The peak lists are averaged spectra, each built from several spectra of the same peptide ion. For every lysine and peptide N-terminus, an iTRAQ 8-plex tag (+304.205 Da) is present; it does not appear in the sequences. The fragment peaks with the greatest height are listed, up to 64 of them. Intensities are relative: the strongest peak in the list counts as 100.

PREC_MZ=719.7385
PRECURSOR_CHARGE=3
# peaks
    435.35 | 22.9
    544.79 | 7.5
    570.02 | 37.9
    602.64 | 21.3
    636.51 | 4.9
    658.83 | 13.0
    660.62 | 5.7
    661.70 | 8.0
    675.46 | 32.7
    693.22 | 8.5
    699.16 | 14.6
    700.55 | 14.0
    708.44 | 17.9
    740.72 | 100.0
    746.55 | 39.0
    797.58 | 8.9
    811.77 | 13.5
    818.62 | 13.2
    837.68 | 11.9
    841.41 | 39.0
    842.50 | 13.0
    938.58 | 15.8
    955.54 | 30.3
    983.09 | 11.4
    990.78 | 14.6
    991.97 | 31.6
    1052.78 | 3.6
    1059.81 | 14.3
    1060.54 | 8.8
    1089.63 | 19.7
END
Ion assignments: y3 435.35 | b10^2+ 658.83 | b4 675.46 | b11^2+ 740.72 | b5 746.55 | y7 841.41 | y7 isotope 842.50 | y8 955.54 | b16-18^2+ 983.09 | b7 990.78 | b16^2+ 991.97 | b8 1089.63
Ranked matches:
1) TVAVAPFVLNYN[+0.9840]GALFR, probability 0.90
Chemical formula: C95[13C]7H157N24[15N]O26; Monoisotopic mass: 2156.1937 Da

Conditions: Species sampled: Arabidopsis thaliana. Peptides were fragmented with CID. Fragments were measured at unit resolution, so match them within 0.5 m/z.